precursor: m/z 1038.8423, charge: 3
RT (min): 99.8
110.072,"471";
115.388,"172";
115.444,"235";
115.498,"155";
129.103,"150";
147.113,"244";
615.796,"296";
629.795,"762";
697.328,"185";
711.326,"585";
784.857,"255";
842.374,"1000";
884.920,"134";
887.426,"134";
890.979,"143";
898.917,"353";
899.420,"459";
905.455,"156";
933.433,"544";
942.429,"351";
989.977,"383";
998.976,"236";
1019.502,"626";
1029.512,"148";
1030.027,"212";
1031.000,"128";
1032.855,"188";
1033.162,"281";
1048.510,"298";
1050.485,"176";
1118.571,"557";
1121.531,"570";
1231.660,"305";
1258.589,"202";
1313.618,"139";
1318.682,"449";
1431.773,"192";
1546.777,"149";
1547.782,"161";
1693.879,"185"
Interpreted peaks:
y1 +K	147.113
y8	905.455
y9 +N	1019.502
y10 +V	1118.571
y11 +L	1231.660
y12 +S	1318.682
y13 +L	1431.773
y15 +FD	1693.879
b8	887.426
b9 +Y	1050.485
b10 +A	1121.531
b11 +H	1258.589
b11(2+)	629.795
b12(2+) +Y	711.326
b13(2+) +F	784.857
b14(2+) +D	842.374
b15(2+) +L	898.917
b16(2+) +S	942.429
b17(2+) +L	998.976
b18(2+) +V	1048.510
y1-H2O	129.103
b16-H2O(2+)	933.433
b17-H2O(2+)	989.977
precursor-NH3(3+)	1033.162
imm. H	110.072
b15(2+)+i	899.420
Top hit: DSEAIRSQYAHYFDLSLVNNSVDETLK, 99%
Mods: none; Monoisotopic mass: 3113.4942 Da; Precursor error: +3.5 ppm; Matched intensity: 80%; Bonds covered: 13 of 26; Protein match: 55 kDa erythrocyte membrane protein (Mpp1, P70290); Residues: 418-444; Protein's organism: Mus musculus; Precursor neutral mass: 3113.505 Da

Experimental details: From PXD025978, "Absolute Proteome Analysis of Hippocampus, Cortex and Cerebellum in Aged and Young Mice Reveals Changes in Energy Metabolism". organism=Mus musculus. The sample: strain: C57BL/10J; extract: SDS lysate, MED FASP LysC and trypsin digest. The sample was digested using trypsin. These are HCD spectra acquired on Q Exactive HF.